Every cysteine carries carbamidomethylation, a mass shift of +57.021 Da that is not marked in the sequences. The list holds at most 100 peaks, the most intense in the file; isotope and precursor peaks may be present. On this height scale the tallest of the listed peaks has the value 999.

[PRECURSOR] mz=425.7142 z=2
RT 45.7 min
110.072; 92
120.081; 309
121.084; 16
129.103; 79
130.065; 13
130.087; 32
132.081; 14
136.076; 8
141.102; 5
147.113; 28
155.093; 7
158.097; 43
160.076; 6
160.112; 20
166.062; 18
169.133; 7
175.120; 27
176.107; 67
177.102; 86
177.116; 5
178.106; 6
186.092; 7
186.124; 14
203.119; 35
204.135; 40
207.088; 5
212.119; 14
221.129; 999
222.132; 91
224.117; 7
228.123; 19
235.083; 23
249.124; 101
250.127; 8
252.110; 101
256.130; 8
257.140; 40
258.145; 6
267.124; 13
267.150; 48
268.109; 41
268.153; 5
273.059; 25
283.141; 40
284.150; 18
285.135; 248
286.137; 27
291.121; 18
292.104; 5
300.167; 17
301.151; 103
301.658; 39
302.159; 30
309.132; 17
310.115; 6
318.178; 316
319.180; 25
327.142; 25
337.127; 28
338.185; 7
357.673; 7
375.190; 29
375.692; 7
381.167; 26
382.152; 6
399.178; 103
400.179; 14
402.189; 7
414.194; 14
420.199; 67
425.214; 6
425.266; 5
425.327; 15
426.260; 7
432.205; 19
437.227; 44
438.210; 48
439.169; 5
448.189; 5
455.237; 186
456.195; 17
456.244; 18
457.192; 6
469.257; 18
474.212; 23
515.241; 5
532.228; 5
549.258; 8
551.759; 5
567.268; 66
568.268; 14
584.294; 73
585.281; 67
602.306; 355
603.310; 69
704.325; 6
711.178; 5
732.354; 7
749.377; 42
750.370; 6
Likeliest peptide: TFFHNGK, near certain
Elemental formula: C40H55N11O10
Mass error: +0.6 ppm
Matched intensity: 77%
Bonds covered: 6 of 6
Measured neutral mass: 849.414 Da
Marked peaks: 110.072 imm. H | 120.081 imm. F | 121.084 imm. F M+1 | 129.103 y1-18 | 130.087 y1-17 | 147.113 y1 | 186.124 y2-18 | 204.135 y2 | 221.129 a2 | 222.132 a2 M+1 | 224.117 internal HN-28 | 228.123 y4(2+) | 249.124 b2 | 250.127 b2 M+1 | 252.110 internal HN | 257.140 internal FH-28 | 258.145 internal FH-28 M+1 | 285.135 internal FH | 286.137 internal FH M+1 | 300.167 y3-18 | 301.151 y3-17 | 301.658 y5(2+) | 302.159 y5(2+) M+1 | 309.132 internal HNG | 318.178 y3 | 319.180 y3 M+1 | 375.190 y6(2+) | 375.692 y6(2+) M+1 | 399.178 internal FHN | 400.179 internal FHN M+1 | 432.205 internal FFH | 437.227 y4-18 | 438.210 y4-17 | 455.237 y4 | 456.244 y4 M+1 | 515.241 b4-18 | 585.281 y5-17 | 602.306 y5 | 603.310 y5 M+1 | 704.325 b6 | 732.354 y6-17 | 749.377 y6

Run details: This one is from Homo sapiens. Spectra were acquired by HCD fragmentation.